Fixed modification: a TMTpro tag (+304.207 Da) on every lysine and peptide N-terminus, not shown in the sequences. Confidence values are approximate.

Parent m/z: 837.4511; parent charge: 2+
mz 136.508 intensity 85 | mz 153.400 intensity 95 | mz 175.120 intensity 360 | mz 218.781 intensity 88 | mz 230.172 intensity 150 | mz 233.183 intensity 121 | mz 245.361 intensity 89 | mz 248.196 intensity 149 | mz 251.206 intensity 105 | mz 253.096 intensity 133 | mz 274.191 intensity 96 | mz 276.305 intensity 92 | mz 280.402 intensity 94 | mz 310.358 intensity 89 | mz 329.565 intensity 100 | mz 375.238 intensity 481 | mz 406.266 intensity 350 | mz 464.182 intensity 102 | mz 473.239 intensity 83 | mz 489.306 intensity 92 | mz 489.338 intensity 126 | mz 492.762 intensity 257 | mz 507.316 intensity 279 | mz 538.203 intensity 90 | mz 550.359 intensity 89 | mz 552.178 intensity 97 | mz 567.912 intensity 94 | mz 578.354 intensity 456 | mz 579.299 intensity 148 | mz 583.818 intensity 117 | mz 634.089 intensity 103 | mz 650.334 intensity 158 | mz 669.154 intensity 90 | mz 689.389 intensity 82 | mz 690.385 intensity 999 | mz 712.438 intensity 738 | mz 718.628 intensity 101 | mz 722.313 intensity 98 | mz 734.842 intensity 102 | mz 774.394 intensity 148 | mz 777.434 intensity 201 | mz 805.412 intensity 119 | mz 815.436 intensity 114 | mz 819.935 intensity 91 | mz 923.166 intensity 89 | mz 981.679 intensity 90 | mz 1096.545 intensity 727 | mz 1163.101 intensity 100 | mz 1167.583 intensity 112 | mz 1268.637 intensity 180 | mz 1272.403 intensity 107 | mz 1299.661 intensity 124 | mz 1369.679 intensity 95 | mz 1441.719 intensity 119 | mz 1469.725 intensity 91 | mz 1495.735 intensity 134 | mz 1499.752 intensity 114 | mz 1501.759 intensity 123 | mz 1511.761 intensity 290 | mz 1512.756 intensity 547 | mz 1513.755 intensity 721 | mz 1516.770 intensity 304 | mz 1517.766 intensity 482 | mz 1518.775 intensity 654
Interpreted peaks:
  175.120 y_1 +R
  274.191 y_2 +V
  375.238 y_3 +T
  690.385 y_6 +LSD
  805.412 y_7 +D
  1096.545 y_10 +PGH
  1167.583 y_11 +A
  1268.637 y_12 +T
  406.266 b_1 +T
  507.316 b_2 +T
  578.354 b_3 +A
  492.762 b_7++
  1299.661 b_10 +LSD
  650.334 b_10++
  473.239 y_4-NH3
  489.306 b_2-H2O
  583.818 b_9-H2O++
  550.359 a_3
Interpretation: TTAPGHDLSDTVR
Probability correct: 0.99
Alternative assignments: none
PTMs: only the fixed ones; Calculated mass: 1672.8705 Da; From protein: Leucine-rich repeat and calponin homology domain-containing protein 1 (Lrch1, P62046); Protein positions: 79-91; Species: Mus musculus; Neutral mass: 1672.888 Da; Residues whose order the peaks leave open: P4-H6, L8-D10

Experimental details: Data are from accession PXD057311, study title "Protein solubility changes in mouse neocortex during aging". Sample organism: Mus musculus. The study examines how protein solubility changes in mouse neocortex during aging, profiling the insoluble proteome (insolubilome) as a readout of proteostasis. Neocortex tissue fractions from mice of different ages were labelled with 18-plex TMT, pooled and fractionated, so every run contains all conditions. Recorded for this sample: run type: fraction series; material: neocortex; fraction: basic pH fraction 42. Enzyme used for proteolysis: trypsin. Instrument: Orbitrap Exploris 480 (fragmentation by HCD).